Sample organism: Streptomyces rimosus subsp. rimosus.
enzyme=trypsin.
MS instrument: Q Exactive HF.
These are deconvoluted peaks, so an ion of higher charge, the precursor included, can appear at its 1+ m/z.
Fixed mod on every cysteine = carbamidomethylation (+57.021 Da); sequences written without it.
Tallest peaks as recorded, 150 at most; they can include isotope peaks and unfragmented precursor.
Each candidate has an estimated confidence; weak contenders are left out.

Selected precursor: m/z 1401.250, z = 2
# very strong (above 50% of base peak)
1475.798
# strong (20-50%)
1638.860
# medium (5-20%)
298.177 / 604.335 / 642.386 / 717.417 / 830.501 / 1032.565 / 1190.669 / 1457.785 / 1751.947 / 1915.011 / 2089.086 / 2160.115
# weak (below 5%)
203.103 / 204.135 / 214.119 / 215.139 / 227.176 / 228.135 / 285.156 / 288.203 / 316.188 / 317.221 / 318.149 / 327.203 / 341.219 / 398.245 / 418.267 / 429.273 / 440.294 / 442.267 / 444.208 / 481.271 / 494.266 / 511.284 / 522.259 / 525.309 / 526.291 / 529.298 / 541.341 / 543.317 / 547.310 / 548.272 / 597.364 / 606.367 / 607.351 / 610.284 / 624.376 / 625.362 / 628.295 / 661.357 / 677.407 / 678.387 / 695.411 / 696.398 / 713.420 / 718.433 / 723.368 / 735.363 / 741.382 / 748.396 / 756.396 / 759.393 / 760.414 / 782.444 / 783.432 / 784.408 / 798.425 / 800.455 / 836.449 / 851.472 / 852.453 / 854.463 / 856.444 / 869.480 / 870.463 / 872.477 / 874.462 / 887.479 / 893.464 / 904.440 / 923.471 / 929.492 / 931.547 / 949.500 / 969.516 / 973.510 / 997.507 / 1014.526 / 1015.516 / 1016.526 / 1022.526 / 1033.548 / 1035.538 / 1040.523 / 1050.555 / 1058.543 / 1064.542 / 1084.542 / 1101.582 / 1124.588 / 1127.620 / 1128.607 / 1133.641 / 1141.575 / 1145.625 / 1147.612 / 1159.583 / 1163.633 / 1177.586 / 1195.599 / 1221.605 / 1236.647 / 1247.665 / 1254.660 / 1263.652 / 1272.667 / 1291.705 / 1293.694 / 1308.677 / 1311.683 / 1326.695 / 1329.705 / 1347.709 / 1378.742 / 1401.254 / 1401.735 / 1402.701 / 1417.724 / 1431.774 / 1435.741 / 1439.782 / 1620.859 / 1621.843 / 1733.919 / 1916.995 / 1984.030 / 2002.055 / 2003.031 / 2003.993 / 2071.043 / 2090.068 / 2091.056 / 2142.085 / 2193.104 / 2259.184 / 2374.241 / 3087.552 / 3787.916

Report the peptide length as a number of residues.
It has 27 residues.

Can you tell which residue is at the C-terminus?
Lysine, i.e. K.

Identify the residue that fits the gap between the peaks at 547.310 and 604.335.
gap=57.025; residue=glycine (G); residue mass=57.021

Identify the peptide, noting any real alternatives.
TTLLNVASSYLYPSTGTTTILGETLGK
Posterior probability: 0.99

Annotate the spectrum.
203.103 -> b2 | 204.135 -> y2 | 214.119 -> NV internal | 215.139 -> TL internal | 227.176 -> LL internal | 228.135 -> LN internal | 285.156 -> NVA internal | 298.177 -> b3-H2O | 316.188 -> b3 | 317.221 -> y3 | 327.203 -> LNV internal | 341.219 -> LLN internal | 418.267 -> y4 | 429.273 -> b4 | 442.267 -> TLLN internal | 444.208 -> PSTGT internal | 525.309 -> b5-H2O | 526.291 -> b5-NH3 | 529.298 -> y5-H2O | 543.317 -> b5 | 547.310 -> y5 | 604.335 -> y6 | 624.376 -> b6-H2O | 625.362 -> b6-NH3 | 642.386 -> b6 | 695.411 -> b7-H2O | 696.398 -> b7-NH3 | 713.420 -> b7 | 717.417 -> y7 | 782.444 -> b8-H2O | 783.432 -> b8-NH3 | 800.455 -> b8 | 830.501 -> y8 | 869.480 -> b9-H2O | 870.463 -> b9-NH3 | 887.479 -> b9 | 931.547 -> y9 | 949.500 -> y18-NH3^2+ | 1050.555 -> b10 | 1133.641 -> y11 | 1145.625 -> b11-H2O | 1163.633 -> b11 | 1190.669 -> y12 | 1291.705 -> y13 | 1308.677 -> b12-H2O | 1326.695 -> b12 | 1378.742 -> y14 | 1401.254 -> parent^2+ | 1457.785 -> y15-H2O | 1475.798 -> y15 | 1620.859 -> y16-H2O | 1621.843 -> y16-NH3 | 1638.860 -> y16 | 1733.919 -> y17-H2O | 1751.947 -> y17 | 1915.011 -> y18 | 1984.030 -> y19-H2O | 2002.055 -> y19 | 2071.043 -> y20-H2O | 2089.086 -> y20 | 2142.085 -> y21-H2O | 2160.115 -> y21 | 2259.184 -> y22

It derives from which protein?
ABC transporter ATP-binding protein YlmA (ylmA2, A0ABY3Z927), residues 50 to 76.

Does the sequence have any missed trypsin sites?
Missed sites: 0.

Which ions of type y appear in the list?
y2, y3, y4, y5, y6, y7, y8, y9, y11, y12, y13, y14, y15, y16, y17, y18, y19, y20, y21 and y22.